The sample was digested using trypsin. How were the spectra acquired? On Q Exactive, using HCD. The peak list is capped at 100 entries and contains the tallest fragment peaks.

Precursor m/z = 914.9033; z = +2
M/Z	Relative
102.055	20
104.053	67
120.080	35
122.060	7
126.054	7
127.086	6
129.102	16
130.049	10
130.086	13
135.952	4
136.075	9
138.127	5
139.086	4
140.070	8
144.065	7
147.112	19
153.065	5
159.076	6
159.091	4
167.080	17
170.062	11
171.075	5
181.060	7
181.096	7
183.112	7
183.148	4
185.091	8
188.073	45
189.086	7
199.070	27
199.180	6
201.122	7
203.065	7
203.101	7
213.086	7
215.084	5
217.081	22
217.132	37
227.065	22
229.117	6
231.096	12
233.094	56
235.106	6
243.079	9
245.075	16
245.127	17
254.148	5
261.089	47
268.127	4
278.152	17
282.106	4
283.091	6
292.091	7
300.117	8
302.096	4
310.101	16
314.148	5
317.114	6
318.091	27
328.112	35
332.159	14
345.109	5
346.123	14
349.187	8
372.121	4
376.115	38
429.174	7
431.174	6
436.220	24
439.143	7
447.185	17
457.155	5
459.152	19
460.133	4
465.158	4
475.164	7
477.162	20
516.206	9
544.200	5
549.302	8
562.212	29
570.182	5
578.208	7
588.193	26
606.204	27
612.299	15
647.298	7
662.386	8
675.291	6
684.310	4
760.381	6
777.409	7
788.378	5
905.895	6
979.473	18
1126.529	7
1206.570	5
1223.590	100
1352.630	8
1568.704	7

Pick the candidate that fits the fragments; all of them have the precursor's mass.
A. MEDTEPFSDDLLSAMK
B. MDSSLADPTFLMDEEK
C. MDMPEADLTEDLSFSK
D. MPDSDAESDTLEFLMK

(A)
Matching the b and y ions to the spectrum gives 17 for A, 1 for B, 2 for C and 2 for D.

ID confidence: secure, 99%
Fragment annotation: {"y1": 147.112, "y2": 278.152, "y3": 349.187, "y4": 436.220, "y5": 549.302, "y6": 662.386, "y7": 777.409, "y9": 979.473, "y10": 1126.529, "y11": 1223.590, "y11++": 612.299, "y12": 1352.630, "y14": 1568.704, "b2": 261.089, "b3": 376.115, "b4": 477.162, "b5": 606.204, "y1-H2O": 129.102, "y1-NH3": 130.086, "y3-NH3": 332.159, "y7-NH3": 760.381, "y11-NH3": 1206.570, "b2-H2O": 243.079, "b4-H2O": 459.152, "b5-H2O": 588.193, "a2": 233.094, "a5": 578.208, "prec-H2O++": 905.895, "SA internal": 159.076, "LS-H2O internal": 183.112, "DT-CO internal": 189.086, "DT-H2O internal": 199.070, "LS internal": 201.122, "SD internal": 203.065, "TE-CO internal": 203.101, "TE-H2O internal": 213.086, "DT internal": 217.081, "PF-CO internal": 217.132, "ED-H2O internal": 227.065, "DL internal": 229.117, "TE internal": 231.096, "FS internal": 235.106, "ED internal": 245.075, "PF internal": 245.127, "SDD internal": 318.091, "EDT-H2O internal": 328.112, "EDT internal": 346.123, "SDDL internal": 431.174, "PFSD internal": 447.185, "FSDD internal": 465.158, "EDTE internal": 475.164, "PFSDD internal": 562.212, "PFSDDL internal": 675.291, "imm E": 102.055, "imm M": 104.053, "imm F": 120.080}